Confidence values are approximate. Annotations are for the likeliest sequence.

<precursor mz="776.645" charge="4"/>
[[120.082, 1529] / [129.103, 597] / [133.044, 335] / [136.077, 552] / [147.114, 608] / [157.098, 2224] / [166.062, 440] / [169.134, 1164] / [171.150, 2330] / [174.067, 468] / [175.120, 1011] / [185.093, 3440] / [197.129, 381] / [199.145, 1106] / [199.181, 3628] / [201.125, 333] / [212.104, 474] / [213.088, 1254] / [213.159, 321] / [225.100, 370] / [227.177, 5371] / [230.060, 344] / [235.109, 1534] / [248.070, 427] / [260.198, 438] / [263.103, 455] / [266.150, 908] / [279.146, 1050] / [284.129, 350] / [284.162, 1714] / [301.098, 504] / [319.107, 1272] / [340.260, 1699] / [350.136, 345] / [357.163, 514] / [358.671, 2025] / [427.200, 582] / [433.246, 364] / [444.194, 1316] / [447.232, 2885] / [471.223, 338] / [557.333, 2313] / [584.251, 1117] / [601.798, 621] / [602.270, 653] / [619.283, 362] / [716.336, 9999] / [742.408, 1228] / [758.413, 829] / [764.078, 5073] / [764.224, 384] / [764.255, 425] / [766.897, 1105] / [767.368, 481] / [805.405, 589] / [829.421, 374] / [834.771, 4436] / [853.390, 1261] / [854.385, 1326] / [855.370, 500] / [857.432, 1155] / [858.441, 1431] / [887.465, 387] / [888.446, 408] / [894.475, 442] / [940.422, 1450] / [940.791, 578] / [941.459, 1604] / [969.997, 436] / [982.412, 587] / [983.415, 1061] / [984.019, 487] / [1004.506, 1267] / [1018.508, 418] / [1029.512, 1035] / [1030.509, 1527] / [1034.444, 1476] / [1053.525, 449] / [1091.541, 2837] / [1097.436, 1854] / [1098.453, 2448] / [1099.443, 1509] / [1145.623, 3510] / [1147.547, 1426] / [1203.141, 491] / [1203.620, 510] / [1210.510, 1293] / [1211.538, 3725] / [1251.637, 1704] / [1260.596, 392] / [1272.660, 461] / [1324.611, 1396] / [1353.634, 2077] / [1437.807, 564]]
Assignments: [(175.120, "y1 +R"), (447.232, "y5"), (619.283, "y7 +GD"), (716.336, "y8 +P"), (358.671, "y8 2+"), (853.390, "y9 +H"), (427.200, "y9 2+"), (940.422, "y10 +S"), (1053.525, "y11 +L"), (1145.623, "y22 2+"), (764.078, "y22 3+"), (1203.141, "y23 2+ +D"), (1251.637, "y24 2+ +P"), (834.771, "y24 3+"), (858.441, "y25 3+ +A"), (887.465, "y26 3+ +S"), (940.791, "y27 3+ +C(+57.02)"), (185.093, "b2 +SP"), (284.162, "b3 +V"), (444.194, "b4 +C(+57.02)"), (602.270, "b6 +SA"), (758.413, "y16-NH3 2+"), (266.150, "b3-H2O"), (584.251, "b6-H2O"), (157.098, "a2"), (169.134, "internal-PV-CO"), (197.129, "internal-PV"), (199.181, "internal-IL-CO"), (201.125, "internal-LS"), (212.104, "internal-PN"), (213.088, "internal-PD"), (213.159, "internal-VI"), (225.100, "internal-SH"), (227.177, "internal-IL"), (230.060, "internal-C(+57.02)S-H2O"), (248.070, "internal-C(+57.02)S"), (301.098, "internal-C(+57.02)SA-H2O"), (319.107, "internal-C(+57.02)SA"), (357.163, "internal-PVC(+57.02)"), (133.044, "C(cam) immonium"), (136.077, "Y immonium")]
Best hit: SPVC(+57.02)SAPDPNLNYRPVIGILSHPGDGASGR (prob. 90%)
Mods: carbamidomethylation on C4
Share of listed intensity explained: 55%
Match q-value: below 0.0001
Order taken from the database: S1-P2, P9-I19, G24-D25, G26-G29

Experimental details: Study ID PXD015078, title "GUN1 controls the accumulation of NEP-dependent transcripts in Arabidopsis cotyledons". The sample derives from Arabidopsis thaliana. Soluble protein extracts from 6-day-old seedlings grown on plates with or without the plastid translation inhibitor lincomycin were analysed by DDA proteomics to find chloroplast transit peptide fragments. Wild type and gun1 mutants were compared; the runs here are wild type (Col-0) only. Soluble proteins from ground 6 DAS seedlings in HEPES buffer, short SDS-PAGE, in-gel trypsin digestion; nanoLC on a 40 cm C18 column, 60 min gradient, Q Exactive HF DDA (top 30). Sample conditions: strain: Col-0; genotype: wild type; material: seedlings (cotyledons); treatment: lincomycin; time: 6 days after sowing; extract: soluble protein fraction. Cleavage enzyme: trypsin.